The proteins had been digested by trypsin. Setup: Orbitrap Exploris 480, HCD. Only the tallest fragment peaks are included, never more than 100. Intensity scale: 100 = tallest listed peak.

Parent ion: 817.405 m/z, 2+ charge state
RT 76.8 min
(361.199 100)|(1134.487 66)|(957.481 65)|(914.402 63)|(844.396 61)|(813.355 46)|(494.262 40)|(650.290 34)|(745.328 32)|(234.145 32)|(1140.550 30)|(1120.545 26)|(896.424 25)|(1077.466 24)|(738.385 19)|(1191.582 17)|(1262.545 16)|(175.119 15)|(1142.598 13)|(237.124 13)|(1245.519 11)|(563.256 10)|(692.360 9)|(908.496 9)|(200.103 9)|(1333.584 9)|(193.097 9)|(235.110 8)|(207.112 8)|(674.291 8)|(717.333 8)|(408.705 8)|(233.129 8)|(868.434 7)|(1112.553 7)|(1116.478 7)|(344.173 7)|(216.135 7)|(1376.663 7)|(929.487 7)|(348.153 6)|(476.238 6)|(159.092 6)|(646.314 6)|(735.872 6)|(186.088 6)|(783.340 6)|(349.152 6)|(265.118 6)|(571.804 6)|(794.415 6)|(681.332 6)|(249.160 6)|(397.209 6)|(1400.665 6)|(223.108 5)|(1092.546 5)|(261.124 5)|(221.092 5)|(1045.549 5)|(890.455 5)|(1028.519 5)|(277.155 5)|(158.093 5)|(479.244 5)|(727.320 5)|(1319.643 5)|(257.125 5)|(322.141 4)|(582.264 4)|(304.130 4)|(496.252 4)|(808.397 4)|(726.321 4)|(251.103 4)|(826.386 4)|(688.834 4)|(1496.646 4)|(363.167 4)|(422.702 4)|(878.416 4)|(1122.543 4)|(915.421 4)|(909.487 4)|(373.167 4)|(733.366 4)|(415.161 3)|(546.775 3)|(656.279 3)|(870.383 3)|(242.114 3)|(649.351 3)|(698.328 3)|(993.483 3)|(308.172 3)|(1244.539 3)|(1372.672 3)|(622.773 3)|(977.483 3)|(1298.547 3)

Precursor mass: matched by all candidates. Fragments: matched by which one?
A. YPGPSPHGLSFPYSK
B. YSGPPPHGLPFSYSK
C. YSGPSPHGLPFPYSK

Option: C; peptide: YSGPSPHGLPFPYSK. b and y ions with a match: 8 for A, 6 for B and 17 for C.

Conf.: secure
Interpreted peaks: y2+ 234.145 | y3+ 397.209 | y4+ 494.262 | y6+ 738.385 | y8+ 908.496 | y9+ 1045.549 | y10+ 1142.598 | y10++ 571.804 | y13++ 692.360 | y14++ 735.872 | b2+ 251.103 | b7+ 726.321 | b8+ 783.340 | b9+ 896.424 | b10+ 993.483 | b11+ 1140.550 | b13+ 1400.665 | y2-H2O+ 216.135 | y9-NH3+ 1028.519 | b9-H2O+ 878.416 | b11-H2O+ 1122.543 | a2+ 223.108 | a7+ 698.328 | a9+ 868.434 | a11+ 1112.553 | a13+ 1372.672 | parent-H2O++ 808.397 | internal SGP 242.114 | internal HGL 308.172 | internal PYS 348.153 | internal PHGLPF 649.351
Probably co-isolated: YGQSTHAVIYAQGYTYSSDWR, charge 3, m/z 818.38; its peaks: y1+ 175.119 | b2+ 221.092 | b3+ 349.152 | y2+ 361.199 | y4+ 563.256 | y5+ 650.290 | b6+ 674.291 | b7+ 745.328 | y6+ 813.355 | b8+ 844.396 | y7+ 914.402 | b9+ 957.481 | y8+ 1077.466 | b10+ 1120.545 | y9+ 1134.487 | b11+ 1191.582 | y10+ 1262.545 | b12+ 1319.643 | y11+ 1333.584 | b13+ 1376.663 | y12+ 1496.646